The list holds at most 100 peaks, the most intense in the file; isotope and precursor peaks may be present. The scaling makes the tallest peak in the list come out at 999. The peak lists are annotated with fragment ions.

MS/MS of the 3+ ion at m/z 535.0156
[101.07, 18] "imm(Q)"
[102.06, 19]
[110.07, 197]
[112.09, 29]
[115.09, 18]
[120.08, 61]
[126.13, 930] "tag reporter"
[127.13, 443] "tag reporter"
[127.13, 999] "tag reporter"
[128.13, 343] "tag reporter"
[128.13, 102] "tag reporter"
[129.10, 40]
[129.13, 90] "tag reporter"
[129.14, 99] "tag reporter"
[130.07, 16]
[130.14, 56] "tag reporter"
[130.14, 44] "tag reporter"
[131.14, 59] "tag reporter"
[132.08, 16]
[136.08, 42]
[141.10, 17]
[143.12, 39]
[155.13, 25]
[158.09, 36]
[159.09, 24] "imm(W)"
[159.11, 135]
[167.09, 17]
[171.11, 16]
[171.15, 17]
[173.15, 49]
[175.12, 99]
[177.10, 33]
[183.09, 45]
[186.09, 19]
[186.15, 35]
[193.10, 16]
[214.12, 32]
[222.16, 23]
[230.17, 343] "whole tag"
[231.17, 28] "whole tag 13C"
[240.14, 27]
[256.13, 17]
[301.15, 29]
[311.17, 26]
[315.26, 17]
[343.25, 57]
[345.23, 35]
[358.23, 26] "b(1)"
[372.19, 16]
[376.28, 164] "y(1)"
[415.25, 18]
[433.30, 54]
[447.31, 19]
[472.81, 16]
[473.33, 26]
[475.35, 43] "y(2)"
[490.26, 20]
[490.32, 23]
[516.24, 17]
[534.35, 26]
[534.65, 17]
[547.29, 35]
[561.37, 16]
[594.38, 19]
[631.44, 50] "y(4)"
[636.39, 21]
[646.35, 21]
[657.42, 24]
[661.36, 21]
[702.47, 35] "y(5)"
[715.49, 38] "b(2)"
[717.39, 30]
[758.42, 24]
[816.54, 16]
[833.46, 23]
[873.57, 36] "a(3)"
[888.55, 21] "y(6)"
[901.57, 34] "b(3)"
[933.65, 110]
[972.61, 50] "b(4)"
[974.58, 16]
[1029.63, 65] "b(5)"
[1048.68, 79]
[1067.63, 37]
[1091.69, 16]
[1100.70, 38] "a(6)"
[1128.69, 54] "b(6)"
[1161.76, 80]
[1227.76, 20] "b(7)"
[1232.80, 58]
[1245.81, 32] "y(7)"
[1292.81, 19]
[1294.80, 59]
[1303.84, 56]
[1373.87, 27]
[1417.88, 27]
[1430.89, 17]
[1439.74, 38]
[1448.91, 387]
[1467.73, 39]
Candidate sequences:
#1 [TMT6plex]-QK[TMT6plex]WAGVVK[TMT6plex] [99%]
Modified residues: a TMT 6/10/11-plex tag on the N-terminus, a TMT 6/10/11-plex tag on K2 and a TMT 6/10/11-plex tag on K8
Matched intensity: 60%
Bonds covered: 7 of 7
Source protein: Probable extra-cytoplasmic solute receptor (H16_A0563, Q0KE59)
Protein positions: 325-332
Taxon: Cupriavidus necator
Stretches of unproven order: none

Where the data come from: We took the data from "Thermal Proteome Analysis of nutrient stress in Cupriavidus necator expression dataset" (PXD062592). Sampled organism(s): Cupriavidus necator H16. Experimental condition: strain: H16; material: cells. The sample was digested using trypsin. Recorded on Q Exactive. Where isotope peaks gave a fragment's charge, it was converted to its singly charged m/z.